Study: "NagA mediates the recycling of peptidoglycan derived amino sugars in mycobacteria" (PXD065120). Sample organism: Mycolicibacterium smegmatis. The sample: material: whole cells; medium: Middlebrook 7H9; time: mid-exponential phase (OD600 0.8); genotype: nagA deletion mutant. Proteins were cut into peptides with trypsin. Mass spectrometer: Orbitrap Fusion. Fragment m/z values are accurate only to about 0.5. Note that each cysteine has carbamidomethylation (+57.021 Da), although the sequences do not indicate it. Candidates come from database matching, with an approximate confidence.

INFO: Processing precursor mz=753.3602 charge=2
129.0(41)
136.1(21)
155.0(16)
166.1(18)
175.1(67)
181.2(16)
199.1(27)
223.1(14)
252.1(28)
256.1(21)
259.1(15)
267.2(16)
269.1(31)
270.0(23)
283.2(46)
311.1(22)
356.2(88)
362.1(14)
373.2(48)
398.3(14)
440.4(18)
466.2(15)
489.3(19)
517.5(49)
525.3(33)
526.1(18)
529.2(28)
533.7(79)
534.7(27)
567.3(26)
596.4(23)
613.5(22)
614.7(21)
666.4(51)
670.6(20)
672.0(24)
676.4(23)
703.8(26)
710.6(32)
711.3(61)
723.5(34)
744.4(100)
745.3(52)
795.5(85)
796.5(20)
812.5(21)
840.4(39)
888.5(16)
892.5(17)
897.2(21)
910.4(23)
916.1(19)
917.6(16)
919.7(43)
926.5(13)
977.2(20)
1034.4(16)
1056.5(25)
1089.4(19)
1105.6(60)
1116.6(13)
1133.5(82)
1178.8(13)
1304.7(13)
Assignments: precursor-H2O 2+ at 744.4, y(7) at 795.5, b(9) at 1133.5, y(9) 2+ at 533.7, y(1) at 175.1, b(5) at 711.3, y(6) at 666.4, y(3) at 373.2, a(2) at 283.2, b(6) at 840.4, y(5) at 529.2, b(9) 2+ at 567.3, b(4) at 596.4, y(8) at 910.4, b(2) at 311.1, imm. Y at 136.1, y(7) M+1 at 796.5, b(7) 2+ at 489.3, b(8) at 1034.4, y(2)-NH3 at 259.1, y(7) 2+ at 398.3
Proposed peptides:
1. FYERDEHGVPTR, probability 0.99
Calculated monoisotopic mass: 1504.7059 Da
Error: -0.0 ppm
Bonds covered: 9 of 11
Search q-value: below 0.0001
Protein match: glycogen phosphorylase (MSMEG_4915, A0R1Y2)
Residues: 677-688
Species: Mycolicibacterium smegmatis
Neutral mass: 1504.706 Da